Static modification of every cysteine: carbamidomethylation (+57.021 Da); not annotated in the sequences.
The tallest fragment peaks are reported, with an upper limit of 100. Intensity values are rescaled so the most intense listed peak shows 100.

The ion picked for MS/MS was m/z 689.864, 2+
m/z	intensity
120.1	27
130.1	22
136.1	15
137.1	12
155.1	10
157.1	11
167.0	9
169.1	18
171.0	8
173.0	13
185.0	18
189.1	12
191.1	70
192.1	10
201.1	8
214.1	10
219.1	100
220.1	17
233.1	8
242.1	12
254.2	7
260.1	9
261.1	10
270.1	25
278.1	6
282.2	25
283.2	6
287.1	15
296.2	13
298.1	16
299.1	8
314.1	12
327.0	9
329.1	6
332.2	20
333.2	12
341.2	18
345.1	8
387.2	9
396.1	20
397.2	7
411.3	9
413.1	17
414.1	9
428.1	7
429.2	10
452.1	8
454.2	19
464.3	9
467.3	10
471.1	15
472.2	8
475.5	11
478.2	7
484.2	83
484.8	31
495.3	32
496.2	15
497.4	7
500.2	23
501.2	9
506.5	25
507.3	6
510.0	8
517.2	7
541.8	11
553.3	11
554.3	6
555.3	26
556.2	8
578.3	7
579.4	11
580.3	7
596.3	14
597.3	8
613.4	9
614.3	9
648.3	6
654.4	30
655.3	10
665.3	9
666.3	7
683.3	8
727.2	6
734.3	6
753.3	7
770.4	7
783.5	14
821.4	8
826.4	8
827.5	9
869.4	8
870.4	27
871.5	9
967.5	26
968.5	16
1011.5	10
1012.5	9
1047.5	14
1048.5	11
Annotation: 278.1 [y3] | 452.1 [y5] | 553.3 [y6] | 1047.5 [y11] | 219.1 [b2] | 332.2 [b3] | 429.2 [b4] | 500.2 [b5] | 613.4 [b6] | 727.2 [b7] | 826.4 [b8] | 201.1 [b2-H2O] | 314.1 [b3-H2O] | 411.3 [b4-H2O] | 191.1 [y2 or a2] | 501.2 [b5 13C] | 1048.5 [y11 13C]
Plausible peptides:
* FAIPAINVTSSSTA (confidence 99%)
Chemical formula: C61H99N15O21; Theoretical neutral mass: 1377.7140 Da; Protein: Fructose-bisphosphate aldolase (FBA1, P14540); Residues: 31-44; Species: Saccharomyces cerevisiae; Cleavage: one end was not made by the enzyme

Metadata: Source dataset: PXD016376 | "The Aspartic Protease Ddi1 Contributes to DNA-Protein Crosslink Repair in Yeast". Species: Saccharomyces cerevisiae. The protease used was trypsin. The measurements used Orbitrap Fusion as the mass spectrometer and HCD for fragmentation. Expect fragment mass errors of up to 0.5 m/z.